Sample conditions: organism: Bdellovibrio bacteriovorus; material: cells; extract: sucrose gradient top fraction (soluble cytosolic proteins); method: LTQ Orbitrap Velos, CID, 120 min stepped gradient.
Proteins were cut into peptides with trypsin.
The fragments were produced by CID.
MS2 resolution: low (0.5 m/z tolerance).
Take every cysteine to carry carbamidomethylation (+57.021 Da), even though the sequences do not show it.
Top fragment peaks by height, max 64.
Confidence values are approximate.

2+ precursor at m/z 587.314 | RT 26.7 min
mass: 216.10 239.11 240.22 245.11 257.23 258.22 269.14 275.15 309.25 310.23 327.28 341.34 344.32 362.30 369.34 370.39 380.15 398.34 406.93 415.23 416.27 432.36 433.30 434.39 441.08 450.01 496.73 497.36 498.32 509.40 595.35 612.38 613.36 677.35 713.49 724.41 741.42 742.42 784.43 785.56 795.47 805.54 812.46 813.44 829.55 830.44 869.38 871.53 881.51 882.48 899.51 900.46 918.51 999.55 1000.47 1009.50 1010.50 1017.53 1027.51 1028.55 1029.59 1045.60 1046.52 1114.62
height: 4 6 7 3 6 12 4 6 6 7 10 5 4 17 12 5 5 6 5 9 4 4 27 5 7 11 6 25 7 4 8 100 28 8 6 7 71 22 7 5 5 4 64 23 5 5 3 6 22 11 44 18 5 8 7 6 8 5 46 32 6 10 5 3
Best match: RVIQDEASQK, 0.99
Modified residues: none; Formula: C48H84N16O18; Calculated monoisotopic mass: 1172.6149 Da; Share of listed intensity explained: 78%; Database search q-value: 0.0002; Species: Bdellovibrio bacteriovorus
Annotation: 239.11 b(2)-NH3; 257.23 y(2)-H2O; 258.22 y(2)-NH3; 275.15 y(2); 341.34 a(3); 344.32 y(3)-H2O; 362.30 y(3); 369.34 b(3); 415.23 y(4)-H2O; 433.30 y(4); 434.39 y(4) 13C; 497.36 b(4); 498.32 b(4) 13C; 509.40 y(9)++; 595.35 b(5)-NH3; 612.38 b(5); 613.36 b(5) 13C; 677.35 y(6); 724.41 b(6)-NH3; 741.42 b(6); 742.42 b(6) 13C; 784.43 a(7); 795.47 b(7)-NH3; 805.54 y(7); 812.46 b(7); 813.44 b(7) 13C; 871.53 a(8); 881.51 b(8)-H2O; 899.51 b(8); 918.51 y(8); 1009.50 b(9)-H2O; 1010.50 b(9)-NH3; 1017.53 y(9); 1027.51 b(9); 1028.55 b(9) 13C